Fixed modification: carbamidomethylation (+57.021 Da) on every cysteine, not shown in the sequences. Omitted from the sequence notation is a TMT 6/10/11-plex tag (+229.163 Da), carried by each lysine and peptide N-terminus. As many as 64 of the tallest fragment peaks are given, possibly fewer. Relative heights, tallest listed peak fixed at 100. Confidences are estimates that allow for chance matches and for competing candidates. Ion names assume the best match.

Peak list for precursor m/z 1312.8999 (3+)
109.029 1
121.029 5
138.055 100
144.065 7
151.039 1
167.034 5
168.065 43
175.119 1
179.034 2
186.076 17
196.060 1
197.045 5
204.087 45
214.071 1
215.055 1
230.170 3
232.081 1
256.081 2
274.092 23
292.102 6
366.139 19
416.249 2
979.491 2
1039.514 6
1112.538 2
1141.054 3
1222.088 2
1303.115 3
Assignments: nothing assigned
Likeliest peptide: none found

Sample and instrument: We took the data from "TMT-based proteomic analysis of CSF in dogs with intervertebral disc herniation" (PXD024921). Taxonomy: Canis lupus familiaris. Sample details: material: cerebrospinal fluid; multiplexed groups: intervertebral disc herniation and healthy control, with pooled internal standard. The peptides result from digestion with trypsin. The instrument used was Q Exactive Plus.